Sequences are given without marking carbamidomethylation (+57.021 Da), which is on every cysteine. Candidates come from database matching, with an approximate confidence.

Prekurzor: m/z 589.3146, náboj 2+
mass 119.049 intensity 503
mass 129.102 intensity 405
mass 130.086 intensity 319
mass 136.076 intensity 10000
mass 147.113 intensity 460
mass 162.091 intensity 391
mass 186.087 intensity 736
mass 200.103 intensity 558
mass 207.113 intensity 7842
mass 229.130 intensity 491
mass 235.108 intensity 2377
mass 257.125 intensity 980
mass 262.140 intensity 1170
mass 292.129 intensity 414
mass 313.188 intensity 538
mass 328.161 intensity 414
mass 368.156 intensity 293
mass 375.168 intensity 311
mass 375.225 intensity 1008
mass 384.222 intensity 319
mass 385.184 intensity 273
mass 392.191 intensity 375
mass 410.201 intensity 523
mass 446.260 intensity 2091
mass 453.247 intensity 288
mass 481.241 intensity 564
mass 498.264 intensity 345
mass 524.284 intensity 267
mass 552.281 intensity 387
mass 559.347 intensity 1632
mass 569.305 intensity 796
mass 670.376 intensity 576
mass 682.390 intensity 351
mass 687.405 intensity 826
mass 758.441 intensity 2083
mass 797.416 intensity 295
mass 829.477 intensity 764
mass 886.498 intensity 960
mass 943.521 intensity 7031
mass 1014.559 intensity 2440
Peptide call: YAGGAAQLALDK
Estimated confidence: 0.99
Mods: none | Molecular formula: C52H84N14O17 | Precursor error: +0.6 ppm | Matched intensity: 88% | Backbone bonds with an ion: 11 of 11 | Protein match: Very long-chain specific acyl-CoA dehydrogenase, mitochondrial (ACADVL, P49748) | Taxon: Homo sapiens | Neutral mass: 1176.615 Da
Marked peaks: y1 147.11; y2 262.14; y3 375.23; y4 446.26; y5 559.35; y6 687.41; y7 758.44; y8 829.48; y9 886.50; y10 943.52; y11 1014.56; b2 235.11; b3 292.13; y1-18 129.10; y1-17 130.09; y6-17 670.38; a2 207.11; int AGG 186.09; int AQ 200.10; int AGGA 257.13; int AQL 313.19; int GAAQ 328.16; int AAQL 384.22; immonium Y 136.08

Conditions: The sample analysed here came from Homo sapiens. Fragmentation method: HCD.